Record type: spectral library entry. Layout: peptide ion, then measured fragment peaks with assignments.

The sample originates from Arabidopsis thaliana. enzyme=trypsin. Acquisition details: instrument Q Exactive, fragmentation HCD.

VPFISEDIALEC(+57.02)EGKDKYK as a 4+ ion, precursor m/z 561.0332
157.133/0.25 int. IA-CO
160.042/0.10
169.133/0.18 a2
175.119/0.08
176.019/0.12
178.053/0.18
185.128/0.18 int. IA
197.128/0.22 b2
201.105/0.06
201.123/0.13 int. IS
210.025/0.11
215.139/0.10 int. LE-CO
217.134/0.14 int. PF-CO
243.134/0.08 int. LE
245.128/0.25 int. PF
246.155/0.46
260.040/0.22
278.052/0.07
290.080/0.08 int. EC(+57.02)
310.176/0.19 y2
332.108/0.07 int. SED
344.196/0.22 b3
351.050/0.11
358.211/0.16 int. PFI
361.183/0.11
403.163/0.06 int. LEC(+57.02)
429.284/0.07 a4
438.271/0.12 y3
445.192/0.07 int. ISED
445.249/0.05
457.280/0.15 b4
471.070/0.10
475.244/0.27
505.241/0.08 y8-H2O^2
514.247/0.28 y8^2
524.246/0.26
553.299/0.07 y4
569.763/0.35 y9-H2O^2
574.294/0.07
578.769/0.35 y9^2
608.301/0.08
626.796/0.06 y10-NH3^2
635.309/0.55 y10^2
653.288/0.19
670.828/0.61 y11^2
673.351/0.08 b6
689.312/0.28 int. PFISED
721.388/0.25 y6-NH3
738.414/0.17 y6
770.374/0.06 b7-H2O
788.381/1.00 b7
800.356/0.08
832.354/0.06
849.445/0.09 y7-H2O
852.422/0.16
867.453/0.12 y7
873.464/0.09
901.474/0.13 b8
949.472/0.07 y16^2
992.413/0.06
1006.495/0.16
1010.436/0.06
1027.485/0.19 y8
1156.520/0.12 y9
Match confidence: 99%